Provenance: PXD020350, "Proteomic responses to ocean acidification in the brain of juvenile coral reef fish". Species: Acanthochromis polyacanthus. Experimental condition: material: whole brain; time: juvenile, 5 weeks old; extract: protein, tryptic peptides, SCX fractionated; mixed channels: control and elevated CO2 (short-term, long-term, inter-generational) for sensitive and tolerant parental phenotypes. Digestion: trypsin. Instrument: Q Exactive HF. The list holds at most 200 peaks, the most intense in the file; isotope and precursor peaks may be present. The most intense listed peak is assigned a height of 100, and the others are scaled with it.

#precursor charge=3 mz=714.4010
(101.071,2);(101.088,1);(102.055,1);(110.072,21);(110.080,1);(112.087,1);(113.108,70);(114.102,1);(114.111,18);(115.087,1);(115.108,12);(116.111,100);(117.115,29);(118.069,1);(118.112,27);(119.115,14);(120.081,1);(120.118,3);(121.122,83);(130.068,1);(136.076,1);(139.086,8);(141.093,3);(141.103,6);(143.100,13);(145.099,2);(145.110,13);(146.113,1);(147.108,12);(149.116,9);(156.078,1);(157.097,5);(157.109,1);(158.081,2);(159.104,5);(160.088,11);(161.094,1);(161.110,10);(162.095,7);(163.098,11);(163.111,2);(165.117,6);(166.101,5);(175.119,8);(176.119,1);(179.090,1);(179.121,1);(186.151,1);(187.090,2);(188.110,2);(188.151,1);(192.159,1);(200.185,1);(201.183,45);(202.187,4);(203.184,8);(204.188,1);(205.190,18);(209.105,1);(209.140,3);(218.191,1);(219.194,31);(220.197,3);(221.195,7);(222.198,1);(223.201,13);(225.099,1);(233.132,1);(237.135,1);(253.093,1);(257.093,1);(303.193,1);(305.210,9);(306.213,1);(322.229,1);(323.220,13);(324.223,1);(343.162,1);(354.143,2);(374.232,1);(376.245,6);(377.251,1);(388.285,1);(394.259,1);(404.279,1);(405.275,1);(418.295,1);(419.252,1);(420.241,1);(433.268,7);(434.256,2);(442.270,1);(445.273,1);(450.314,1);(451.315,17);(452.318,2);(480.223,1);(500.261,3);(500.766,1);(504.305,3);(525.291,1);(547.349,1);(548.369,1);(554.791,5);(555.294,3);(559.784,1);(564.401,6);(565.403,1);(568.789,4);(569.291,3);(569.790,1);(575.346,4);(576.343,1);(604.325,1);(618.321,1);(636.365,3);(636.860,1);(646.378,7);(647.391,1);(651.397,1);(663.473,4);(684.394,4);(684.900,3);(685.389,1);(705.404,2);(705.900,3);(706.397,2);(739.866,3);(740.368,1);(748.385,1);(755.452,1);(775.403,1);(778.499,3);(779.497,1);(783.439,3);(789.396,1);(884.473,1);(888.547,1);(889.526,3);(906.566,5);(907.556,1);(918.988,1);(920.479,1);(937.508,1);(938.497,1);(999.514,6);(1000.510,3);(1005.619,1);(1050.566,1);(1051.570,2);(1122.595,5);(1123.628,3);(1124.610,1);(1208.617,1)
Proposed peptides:
- [iTRAQ8plex]-QAAAHTDHVQDVLK[iTRAQ8plex] - confident, 99%
Modifications: an iTRAQ 8-plex tag on the N-terminus and an iTRAQ 8-plex tag on K14 | Calculated mass: 2140.1850 Da | Error: -1.8 ppm | Matched intensity: 56% | Bond coverage: 13 of 13
Peak identities: imm(Q) (101.07); imm(H) (110.07); reporter ion (113.11); reporter ion (114.10); reporter ion (114.11); reporter ion (115.11); reporter ion (116.11); reporter ion (117.12); reporter ion (118.11); reporter ion (119.12); reporter ion (120.12); reporter ion (121.12); intact tag (305.21); intact tag isotope (306.21); internal VQD (343.16); a1 (405.28); b1 (433.27); y5-NH3 2+ (445.27); y1 (451.32); y1 isotope (452.32); b7 2+ (500.26); b7 2+ isotope (500.77); b2 (504.31); a3 (547.35); b8-H2O 2+ (559.78); y2 (564.40); y2 isotope (565.40); b8 2+ (568.79); b8 2+ isotope (569.29); b8 2+ 2nd isotope (569.79); b3 (575.35); b9 2+ (618.32); b4 (646.38); y3 (663.47); b11 2+ (739.87); b11 2+ isotope (740.37); y11-NH3 2+ (775.40); y4 (778.50); y4 isotope (779.50); b5 (783.44); b12 2+ (789.40); b6 (884.47); y5-H2O (888.55); y5-NH3 (889.53); y5 (906.57); b7 (999.51); b7 isotope (1000.51); y6 (1005.62)